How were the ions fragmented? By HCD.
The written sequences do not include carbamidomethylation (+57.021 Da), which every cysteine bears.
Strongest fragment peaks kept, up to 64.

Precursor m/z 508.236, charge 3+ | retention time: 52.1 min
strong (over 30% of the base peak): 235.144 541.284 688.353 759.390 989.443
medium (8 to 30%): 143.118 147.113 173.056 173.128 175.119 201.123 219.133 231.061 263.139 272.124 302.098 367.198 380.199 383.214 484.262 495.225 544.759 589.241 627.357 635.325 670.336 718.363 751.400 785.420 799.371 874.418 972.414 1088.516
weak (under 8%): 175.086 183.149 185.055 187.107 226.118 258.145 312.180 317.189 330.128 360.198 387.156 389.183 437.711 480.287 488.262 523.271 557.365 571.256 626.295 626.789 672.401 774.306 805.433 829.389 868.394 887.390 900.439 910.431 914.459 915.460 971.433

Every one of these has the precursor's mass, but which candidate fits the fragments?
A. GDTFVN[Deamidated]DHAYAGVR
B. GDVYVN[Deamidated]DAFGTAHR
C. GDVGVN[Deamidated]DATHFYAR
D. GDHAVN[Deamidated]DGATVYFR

Answer: B
Matched fragment ions of the b and y series: 2 for A, 17 for B, 4 for C and 2 for D.

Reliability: 0.99
Peak annotations: 173.06 b2 | 175.12 y1 | 231.06 N[Deamidated]D internal | 235.14 VY-CO internal | 263.14 VY internal | 272.12 b3 | 302.10 N[Deamidated]DA internal | 312.18 y2 | 330.13 VN[Deamidated]D internal | 380.20 y7(2+) | 383.21 y3 | 437.71 y8(2+) | 484.26 y4 | 495.23 y9(2+) | 523.27 y5-H2O | 541.28 y5 | 544.76 y10(2+) | 626.30 y11(2+) | 670.34 y6-H2O | 688.35 y6 | 759.39 y7 | 874.42 y8 | 971.43 y9-H2O | 972.41 y9-NH3 | 989.44 y9 | 1088.52 y10